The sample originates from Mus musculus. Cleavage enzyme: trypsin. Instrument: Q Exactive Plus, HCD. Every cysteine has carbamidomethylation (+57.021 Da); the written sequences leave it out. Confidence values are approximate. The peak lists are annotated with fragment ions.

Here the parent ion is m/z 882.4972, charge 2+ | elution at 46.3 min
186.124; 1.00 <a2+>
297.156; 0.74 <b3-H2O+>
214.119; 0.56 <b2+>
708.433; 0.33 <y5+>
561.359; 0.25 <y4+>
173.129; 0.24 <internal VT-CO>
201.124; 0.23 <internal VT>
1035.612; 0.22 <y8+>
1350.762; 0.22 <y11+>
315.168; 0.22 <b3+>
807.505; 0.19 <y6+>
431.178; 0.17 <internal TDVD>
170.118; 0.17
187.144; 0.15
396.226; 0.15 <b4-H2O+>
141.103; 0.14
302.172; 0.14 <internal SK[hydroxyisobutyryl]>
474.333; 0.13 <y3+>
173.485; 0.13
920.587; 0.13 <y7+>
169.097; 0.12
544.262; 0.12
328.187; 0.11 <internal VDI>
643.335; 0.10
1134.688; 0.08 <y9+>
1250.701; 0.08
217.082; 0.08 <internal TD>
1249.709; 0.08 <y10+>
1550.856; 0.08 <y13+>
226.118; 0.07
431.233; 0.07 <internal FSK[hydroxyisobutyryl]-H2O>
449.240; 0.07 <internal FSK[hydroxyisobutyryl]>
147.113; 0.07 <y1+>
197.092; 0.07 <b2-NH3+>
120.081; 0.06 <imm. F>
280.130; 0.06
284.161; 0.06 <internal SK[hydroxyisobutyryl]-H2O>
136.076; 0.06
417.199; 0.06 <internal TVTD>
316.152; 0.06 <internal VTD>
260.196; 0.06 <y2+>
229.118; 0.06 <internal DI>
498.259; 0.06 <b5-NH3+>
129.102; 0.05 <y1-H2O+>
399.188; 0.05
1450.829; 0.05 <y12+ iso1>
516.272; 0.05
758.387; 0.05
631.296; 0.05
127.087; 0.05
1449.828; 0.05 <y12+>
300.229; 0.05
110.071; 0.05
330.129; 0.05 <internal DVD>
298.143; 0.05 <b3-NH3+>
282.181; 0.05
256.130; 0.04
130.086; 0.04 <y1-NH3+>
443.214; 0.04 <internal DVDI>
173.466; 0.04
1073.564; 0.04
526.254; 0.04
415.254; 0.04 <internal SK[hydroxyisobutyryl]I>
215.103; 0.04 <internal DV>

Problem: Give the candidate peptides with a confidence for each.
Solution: NVTVTDVDIVFSK[hydroxyisobutyryl]IK
Confidence: 0.90

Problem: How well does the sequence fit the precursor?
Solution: The calculated m/z comes out at 882.4931, for an error of +4.6 ppm.

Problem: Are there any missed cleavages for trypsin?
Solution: No, none.